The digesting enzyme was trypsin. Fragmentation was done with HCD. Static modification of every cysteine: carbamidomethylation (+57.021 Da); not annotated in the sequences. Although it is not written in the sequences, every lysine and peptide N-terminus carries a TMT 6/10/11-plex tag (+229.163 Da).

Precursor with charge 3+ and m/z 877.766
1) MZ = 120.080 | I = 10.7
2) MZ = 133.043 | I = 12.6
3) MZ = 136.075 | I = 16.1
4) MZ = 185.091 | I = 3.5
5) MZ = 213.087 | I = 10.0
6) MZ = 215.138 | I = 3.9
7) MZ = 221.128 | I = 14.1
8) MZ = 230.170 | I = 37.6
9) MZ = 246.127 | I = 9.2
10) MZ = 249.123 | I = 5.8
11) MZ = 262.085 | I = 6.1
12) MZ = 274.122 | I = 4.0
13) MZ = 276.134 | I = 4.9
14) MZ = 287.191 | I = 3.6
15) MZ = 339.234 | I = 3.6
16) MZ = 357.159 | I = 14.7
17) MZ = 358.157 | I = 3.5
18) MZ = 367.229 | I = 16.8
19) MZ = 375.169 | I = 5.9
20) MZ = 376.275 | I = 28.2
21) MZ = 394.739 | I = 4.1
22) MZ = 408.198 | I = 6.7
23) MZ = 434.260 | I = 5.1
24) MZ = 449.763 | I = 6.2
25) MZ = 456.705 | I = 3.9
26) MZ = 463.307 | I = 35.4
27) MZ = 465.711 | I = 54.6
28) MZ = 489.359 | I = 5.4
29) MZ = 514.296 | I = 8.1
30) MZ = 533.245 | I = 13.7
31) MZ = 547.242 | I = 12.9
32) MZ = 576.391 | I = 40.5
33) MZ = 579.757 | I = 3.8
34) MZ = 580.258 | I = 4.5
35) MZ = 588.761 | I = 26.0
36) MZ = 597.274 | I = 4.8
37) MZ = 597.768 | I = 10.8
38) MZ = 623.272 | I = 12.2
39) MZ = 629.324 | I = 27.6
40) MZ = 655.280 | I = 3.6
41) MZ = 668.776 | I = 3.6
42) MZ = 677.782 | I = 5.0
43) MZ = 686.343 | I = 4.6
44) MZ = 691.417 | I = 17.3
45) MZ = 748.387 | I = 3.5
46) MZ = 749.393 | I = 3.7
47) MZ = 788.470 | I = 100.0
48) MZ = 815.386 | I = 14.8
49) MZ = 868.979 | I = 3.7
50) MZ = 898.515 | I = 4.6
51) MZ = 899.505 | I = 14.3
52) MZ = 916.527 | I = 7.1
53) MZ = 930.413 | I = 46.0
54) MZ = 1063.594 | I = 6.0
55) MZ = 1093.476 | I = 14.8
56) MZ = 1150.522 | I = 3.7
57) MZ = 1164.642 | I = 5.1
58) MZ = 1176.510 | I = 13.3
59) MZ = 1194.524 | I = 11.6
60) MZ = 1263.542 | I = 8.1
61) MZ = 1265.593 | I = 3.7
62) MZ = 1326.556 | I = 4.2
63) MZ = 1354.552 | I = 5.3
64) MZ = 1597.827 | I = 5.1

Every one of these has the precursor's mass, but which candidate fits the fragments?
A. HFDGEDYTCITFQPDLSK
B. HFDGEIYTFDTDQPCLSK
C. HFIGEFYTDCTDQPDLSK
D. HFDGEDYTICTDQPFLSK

It is A, HFDGEDYTCITFQPDLSK. Matched b and y ions by option: 23 for A, 9 for B, 9 for C and 17 for D.

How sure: 0.99
Fragment assignments: 120.080 -> F immonium, 133.043 -> C(cam) immonium, 136.075 -> Y immonium, 185.091 -> internal-PD-CO, 213.087 -> internal-PD, 215.138 -> internal-IT, 221.128 -> internal-TF-CO, 230.170 -> cleaved tag, 246.127 -> internal-CI-CO, 249.123 -> internal-TF, 262.085 -> internal-TC, 274.122 -> internal-CI, 276.134 -> internal-FQ, 339.234 -> a1, 357.159 -> internal-TCI-H2O, 367.229 -> b1, 375.169 -> internal-TCI, 376.275 -> y1, 394.739 -> y5 2+, 408.198 -> b5 2+, 449.763 -> y6-H2O 2+, 456.705 -> b6-H2O 2+, 463.307 -> y2, 465.711 -> b6 2+, 514.296 -> b2, 547.242 -> b7 2+, 576.391 -> y3, 588.761 -> b8-H2O 2+, 597.768 -> b8 2+, 629.324 -> b3, 668.776 -> b9-H2O 2+, 677.782 -> b9 2+, 686.343 -> b4, 691.417 -> y4, 788.470 -> y5, 815.386 -> b5, 898.515 -> y6-H2O, 899.505 -> y6-NH3, 916.527 -> y6, 930.413 -> b6, 1063.594 -> y7, 1093.476 -> b7, 1164.642 -> y8, 1176.510 -> b8-H2O, 1194.524 -> b8, 1326.556 -> a9, 1354.552 -> b9